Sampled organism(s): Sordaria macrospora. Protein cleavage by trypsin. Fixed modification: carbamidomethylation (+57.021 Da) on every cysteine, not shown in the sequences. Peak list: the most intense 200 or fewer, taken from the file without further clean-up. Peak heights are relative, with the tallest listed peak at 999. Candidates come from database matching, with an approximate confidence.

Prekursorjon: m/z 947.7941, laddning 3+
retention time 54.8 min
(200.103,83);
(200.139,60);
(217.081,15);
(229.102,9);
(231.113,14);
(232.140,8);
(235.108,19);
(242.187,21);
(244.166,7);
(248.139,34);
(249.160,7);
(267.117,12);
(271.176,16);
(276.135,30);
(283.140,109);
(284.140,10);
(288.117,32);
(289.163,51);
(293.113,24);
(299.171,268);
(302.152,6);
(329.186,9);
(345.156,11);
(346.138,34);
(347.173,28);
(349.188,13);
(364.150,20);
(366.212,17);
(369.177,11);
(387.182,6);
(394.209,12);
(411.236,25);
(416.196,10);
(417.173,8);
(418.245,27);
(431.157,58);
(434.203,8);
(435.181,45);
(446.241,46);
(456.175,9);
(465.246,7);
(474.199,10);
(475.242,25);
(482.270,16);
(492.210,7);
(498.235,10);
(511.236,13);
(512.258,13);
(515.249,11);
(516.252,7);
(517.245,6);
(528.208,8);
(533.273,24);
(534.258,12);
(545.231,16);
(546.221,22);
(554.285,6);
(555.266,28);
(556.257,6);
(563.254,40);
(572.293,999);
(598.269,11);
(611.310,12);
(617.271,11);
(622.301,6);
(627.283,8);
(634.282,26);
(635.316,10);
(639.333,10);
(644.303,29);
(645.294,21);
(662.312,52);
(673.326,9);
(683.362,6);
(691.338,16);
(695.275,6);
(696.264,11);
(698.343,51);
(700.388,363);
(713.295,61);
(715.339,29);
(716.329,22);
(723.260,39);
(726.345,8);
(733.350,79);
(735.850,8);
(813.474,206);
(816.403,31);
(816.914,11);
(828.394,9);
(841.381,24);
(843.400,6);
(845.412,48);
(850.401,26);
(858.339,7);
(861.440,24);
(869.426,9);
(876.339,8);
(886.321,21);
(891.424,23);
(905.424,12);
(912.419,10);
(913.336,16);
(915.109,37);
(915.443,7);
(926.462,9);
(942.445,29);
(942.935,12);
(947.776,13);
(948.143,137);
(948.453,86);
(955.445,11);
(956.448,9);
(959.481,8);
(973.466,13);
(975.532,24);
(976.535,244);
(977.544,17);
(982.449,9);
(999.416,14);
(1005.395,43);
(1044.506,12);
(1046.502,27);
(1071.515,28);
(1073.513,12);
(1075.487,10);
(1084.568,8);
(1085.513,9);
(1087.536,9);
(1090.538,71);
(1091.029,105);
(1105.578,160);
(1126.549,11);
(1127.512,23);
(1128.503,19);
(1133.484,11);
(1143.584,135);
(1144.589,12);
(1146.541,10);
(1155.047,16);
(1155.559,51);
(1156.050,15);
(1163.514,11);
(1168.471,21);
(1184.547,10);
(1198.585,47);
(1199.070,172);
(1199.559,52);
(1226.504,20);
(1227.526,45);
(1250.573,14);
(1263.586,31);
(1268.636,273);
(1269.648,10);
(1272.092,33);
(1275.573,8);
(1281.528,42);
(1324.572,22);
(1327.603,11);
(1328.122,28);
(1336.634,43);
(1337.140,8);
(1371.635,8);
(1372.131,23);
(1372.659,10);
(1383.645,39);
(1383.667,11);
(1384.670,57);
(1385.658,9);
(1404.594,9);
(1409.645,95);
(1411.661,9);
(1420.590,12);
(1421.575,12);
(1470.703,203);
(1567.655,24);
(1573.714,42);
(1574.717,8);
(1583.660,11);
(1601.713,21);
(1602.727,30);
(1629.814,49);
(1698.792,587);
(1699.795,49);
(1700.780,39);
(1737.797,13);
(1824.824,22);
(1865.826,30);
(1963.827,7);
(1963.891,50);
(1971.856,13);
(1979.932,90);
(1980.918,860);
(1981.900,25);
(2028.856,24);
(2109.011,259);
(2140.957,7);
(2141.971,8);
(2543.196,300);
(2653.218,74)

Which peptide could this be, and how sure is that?
VAQFSEAKPGQPMSDYEYLKPWGGR
P(correct): 99%

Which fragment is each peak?
internal-AQ (200.103), internal-AK (200.139), internal-SE (217.081), internal-PM (229.102), y2 (232.140), internal-FS (235.108), internal-LK (242.187), internal-QF-CO (248.139), a3 (271.176), internal-QF (276.135), internal-PGQ (283.140), internal-PW (284.140), internal-SEA (288.117), y3 (289.163), internal-YE (293.113), b3 (299.171), internal-FSE-H2O (346.138), internal-AQF (347.173), internal-FSE (364.150), internal-KPGQ (411.236), a4 (418.245), internal-PMSD (431.157), internal-AQFS (434.203), b4 (446.241), internal-YEY (456.175), y4 (475.242), internal-QFSE (492.210), internal-PGQPM (511.236), b5 (533.273), y5-NH3 (555.266), y5 (572.293), b6-H2O (644.303), b6-NH3 (645.294), b6 (662.312), y6-NH3 (683.362), y6 (700.388), b7-H2O (715.339), b7-NH3 (716.329), internal-PMSDYE (723.260), b7 (733.350), y12(2+) (735.850), y7 (813.474), y14-NH3(2+) (841.381), b8 (861.440), y15-NH3(2+) (905.424), y16(2+) (942.445), y8 (976.535), y8 iso1 (977.544), y17-NH3(2+) (982.449), y18-NH3(2+) (1046.502), b19(2+) (1071.515), y19(2+) (1090.538), y9 (1105.578), b11-NH3 (1126.549), b11 (1143.584), b11 iso1 (1144.589), y20-NH3(2+) (1146.541), y20(2+) (1155.047), y21(2+) (1198.585), y22-NH3(2+) (1263.586), y10 (1268.636), y10 iso1 (1269.648), y22(2+) (1272.092), y23-NH3(2+) (1327.603), y24(2+) (1371.635), y24(2+) iso1 (1372.131), y11 (1383.645), y12 (1470.703), b15 (1573.714), b15 iso1 (1574.717), y13 (1601.713), y13 iso1 (1602.727), y14 (1698.792), y14 iso1 (1699.795), b17 (1865.826), y17-NH3 (1963.891), y17 (1980.918), y18 (2109.011), y22 (2543.196), y23-H2O (2653.218)

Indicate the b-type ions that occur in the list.
b3, b4, b5, b6, b7, b8, b11, b15, b17 and b19.

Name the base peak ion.
The peak at m/z 572.293 belongs to y5, i.e. the last 5 residues (PWGGR), charge 1+.

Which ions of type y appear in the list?
y2, y3, y4, y5, y6, y7, y8, y9, y10, y11, y12, y13, y14, y16, y17, y18, y19, y20, y21, y22 and y24.

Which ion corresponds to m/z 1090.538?
The peak at m/z 1090.538 belongs to y19(2+), i.e. the last 19 residues (AKPGQPMSDYEYLKPWGGR), charge 2+.